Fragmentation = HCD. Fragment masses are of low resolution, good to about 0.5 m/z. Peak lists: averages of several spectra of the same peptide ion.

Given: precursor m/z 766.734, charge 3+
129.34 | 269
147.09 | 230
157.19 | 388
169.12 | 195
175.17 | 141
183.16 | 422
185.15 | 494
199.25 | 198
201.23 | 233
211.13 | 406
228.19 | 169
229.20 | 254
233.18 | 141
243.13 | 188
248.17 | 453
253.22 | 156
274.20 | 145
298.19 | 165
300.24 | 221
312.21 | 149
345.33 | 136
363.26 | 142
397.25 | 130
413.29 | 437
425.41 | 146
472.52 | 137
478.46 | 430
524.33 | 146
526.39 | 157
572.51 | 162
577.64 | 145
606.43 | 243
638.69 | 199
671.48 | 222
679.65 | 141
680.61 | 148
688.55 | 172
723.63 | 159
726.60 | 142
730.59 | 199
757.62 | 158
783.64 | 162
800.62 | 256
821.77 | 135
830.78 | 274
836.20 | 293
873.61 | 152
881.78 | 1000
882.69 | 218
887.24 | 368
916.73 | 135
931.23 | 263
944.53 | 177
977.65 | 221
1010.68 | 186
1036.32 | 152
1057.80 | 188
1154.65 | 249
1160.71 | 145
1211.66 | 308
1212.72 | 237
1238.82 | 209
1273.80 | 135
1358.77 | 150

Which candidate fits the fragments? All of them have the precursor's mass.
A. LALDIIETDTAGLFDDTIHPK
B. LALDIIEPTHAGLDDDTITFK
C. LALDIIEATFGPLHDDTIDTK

Select C (LALDIIEATFGPLHDDTIDTK).

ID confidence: 0.99
Peak identities: 147.09 [y1], 248.17 [y2], 363.26 [y3], 944.53 [y8], 1154.65 [y10], 1211.66 [y11], 606.43 [y11 2+], 1358.77 [y12], 730.59 [y13 2+], 887.24 [y16 2+], 1057.80 [y19 2+], 185.15 [b2], 298.19 [b3], 413.29 [b4], 526.39 [b5], 157.19 [a2], 1212.72 [y11 13C]